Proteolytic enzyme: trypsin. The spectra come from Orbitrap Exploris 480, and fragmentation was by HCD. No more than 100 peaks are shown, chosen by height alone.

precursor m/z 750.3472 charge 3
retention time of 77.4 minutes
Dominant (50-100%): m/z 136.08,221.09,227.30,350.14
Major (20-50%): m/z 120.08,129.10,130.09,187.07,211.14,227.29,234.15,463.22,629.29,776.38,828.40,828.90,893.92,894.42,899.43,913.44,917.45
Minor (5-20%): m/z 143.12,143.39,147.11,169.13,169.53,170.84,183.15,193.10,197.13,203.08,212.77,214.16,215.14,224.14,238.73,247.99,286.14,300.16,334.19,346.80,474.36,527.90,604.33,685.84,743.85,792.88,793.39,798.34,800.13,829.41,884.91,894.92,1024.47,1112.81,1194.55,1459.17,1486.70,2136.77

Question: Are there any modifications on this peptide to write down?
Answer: No, nothing to report.

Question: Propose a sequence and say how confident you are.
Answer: YGEIMAVDLTDQHGDEGALSK, 90%

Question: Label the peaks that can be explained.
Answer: 129.10: y_1-H2O+, 130.09: y_1-NH3+, 136.08: Y immonium, 147.11: y_1+, 187.07: GE internal, 193.10: a_2+, 197.13: LT-H2O internal, 203.08: b_2-H2O+, 215.14: LT internal, 221.09: b_2+, 234.15: y_2+, 286.14: AVD internal, 300.16: GEI internal, 350.14: b_3+, 463.22: b_4+, 604.33: y_6+, 629.29: y_12++, 685.84: y_13++, 776.38: y_8+, 792.88: y_15++, 793.39: y_15++ 13C, 828.40: y_16++, 828.90: y_16++ 13C, 829.41: y_16++ 13C2, 884.91: y_17-H2O++, 893.92: y_17++, 894.42: y_17++ 13C, 894.92: y_17++ 13C2, 913.44: y_9+, 1024.47: y_10-NH3+

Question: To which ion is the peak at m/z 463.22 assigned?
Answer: That's b_4+ at m/z 463.22, in other words the first 4 residues (YGEI), charge 1+.

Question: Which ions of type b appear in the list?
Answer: b2, b3 and b4.

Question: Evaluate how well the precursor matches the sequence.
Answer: Error in ppm: -5.3 (calculated m/z 750.3512).